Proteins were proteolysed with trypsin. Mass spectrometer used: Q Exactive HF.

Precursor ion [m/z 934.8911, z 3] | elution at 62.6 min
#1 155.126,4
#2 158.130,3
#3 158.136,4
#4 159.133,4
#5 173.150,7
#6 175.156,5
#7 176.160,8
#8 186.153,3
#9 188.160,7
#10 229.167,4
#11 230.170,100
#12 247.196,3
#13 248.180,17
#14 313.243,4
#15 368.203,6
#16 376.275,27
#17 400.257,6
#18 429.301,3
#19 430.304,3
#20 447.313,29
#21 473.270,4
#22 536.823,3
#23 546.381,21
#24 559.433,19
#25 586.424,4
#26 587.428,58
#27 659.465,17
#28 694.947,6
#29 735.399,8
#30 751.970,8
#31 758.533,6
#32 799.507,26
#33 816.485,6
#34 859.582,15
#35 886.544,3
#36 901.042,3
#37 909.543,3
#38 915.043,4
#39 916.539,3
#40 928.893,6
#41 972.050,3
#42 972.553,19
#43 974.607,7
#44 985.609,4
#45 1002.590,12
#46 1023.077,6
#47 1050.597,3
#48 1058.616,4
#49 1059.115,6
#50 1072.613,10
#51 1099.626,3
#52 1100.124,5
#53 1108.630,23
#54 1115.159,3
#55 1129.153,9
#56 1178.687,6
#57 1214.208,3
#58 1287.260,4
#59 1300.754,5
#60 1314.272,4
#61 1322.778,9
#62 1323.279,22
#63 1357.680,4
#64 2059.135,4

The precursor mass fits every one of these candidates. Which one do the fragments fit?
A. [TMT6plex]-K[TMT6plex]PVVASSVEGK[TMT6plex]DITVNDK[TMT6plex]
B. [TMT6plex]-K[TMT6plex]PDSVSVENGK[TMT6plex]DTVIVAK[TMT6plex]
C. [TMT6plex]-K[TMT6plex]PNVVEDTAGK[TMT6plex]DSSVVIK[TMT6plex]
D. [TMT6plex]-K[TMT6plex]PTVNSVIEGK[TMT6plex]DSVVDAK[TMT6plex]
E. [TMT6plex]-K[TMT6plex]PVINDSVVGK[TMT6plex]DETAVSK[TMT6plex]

B, sequence [TMT6plex]-K[TMT6plex]PDSVSVENGK[TMT6plex]DTVIVAK[TMT6plex].

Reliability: firm, 99%
Annotation:
ion	m/z
tag ion	230.17
b1	587.43
y2	447.31
y1	376.28
b3	799.51
y17++	1108.63
y3	546.38
b12++	972.55
a1	559.43
y4	659.47
y6	859.58
y15++	1002.59
b14++	1072.61
b15++	1129.15
y10++	751.97
y7	974.61
b3++	400.26
precursor-H2O+++	928.89
y11++	816.49
y9++	694.95
b13++	1023.08
y5	758.53
b16++	1178.69
b8	1300.75
y17-NH3++	1100.12
b5	985.61
b11++	915.04
b6++	536.82
b17++	1214.21
y2-H2O	429.30
y13++	909.54
y17-H2O++	1099.63
b4	886.54